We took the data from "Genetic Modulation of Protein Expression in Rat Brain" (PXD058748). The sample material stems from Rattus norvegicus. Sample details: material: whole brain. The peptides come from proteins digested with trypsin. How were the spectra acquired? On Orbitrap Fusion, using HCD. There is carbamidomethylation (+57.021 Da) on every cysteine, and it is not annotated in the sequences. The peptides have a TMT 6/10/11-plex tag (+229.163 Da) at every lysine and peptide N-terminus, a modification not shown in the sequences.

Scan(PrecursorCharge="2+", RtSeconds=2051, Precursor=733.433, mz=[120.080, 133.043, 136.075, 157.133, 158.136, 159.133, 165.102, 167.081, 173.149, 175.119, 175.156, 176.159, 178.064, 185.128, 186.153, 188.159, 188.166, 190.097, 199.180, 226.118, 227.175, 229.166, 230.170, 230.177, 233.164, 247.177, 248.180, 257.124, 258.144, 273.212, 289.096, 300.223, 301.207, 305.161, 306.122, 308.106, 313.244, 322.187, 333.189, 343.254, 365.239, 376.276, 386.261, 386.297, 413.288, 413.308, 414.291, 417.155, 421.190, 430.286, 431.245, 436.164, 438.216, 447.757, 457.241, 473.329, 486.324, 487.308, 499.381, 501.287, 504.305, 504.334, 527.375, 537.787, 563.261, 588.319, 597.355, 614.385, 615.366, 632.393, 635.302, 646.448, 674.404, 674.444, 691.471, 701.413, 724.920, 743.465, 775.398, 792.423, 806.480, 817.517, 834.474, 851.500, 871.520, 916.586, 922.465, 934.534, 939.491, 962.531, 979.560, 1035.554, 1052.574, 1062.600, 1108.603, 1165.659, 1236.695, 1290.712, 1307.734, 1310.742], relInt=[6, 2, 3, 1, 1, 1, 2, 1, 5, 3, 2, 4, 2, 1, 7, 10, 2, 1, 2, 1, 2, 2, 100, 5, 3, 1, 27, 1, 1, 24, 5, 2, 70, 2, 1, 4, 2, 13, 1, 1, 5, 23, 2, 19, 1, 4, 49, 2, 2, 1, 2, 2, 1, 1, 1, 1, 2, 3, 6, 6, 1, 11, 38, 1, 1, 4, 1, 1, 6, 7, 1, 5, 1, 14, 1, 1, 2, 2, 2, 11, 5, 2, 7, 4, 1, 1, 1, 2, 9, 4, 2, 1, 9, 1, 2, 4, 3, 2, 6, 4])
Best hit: AILFCQQK [0.99]
PTMs: only the fixed ones | Monoisotopic mass: 1464.8529 Da | Matched intensity: 73% | Cleavages seen: 7 of 7 | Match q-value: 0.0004 | Source protein: tRNA N6-adenosine threonylcarbamoyltransferase, mitochondrial (Osgepl1, Q4V7F3) | Order taken from the database: none
Identified fragments: 120.080: imm F; 133.043: imm C(cam); 199.180: int IL-CO; 227.175: int IL; 230.170: cleaved tag; 257.124: int QQ; 273.212: a1; 289.096: int CQ; 301.207: b1; 308.106: int FC; 376.276: y1; 386.297: a2; 414.291: b2; 417.155: int CQQ; 421.190: int LFC; 436.164: int FCQ; 486.324: y2-H2O; 487.308: y2-NH3; 499.381: a3; 504.334: y2; 527.375: b3; 614.385: y3-H2O; 615.366: y3-NH3; 632.393: y3; 646.448: a4; 674.444: b4; 724.920: parent-NH3 2+; 775.398: y4-NH3; 792.423: y4; 806.480: a5; 834.474: b5; 922.465: y5-NH3; 934.534: a6; 939.491: y5; 962.531: b6; 1035.554: y6-NH3; 1052.574: y6; 1165.659: y7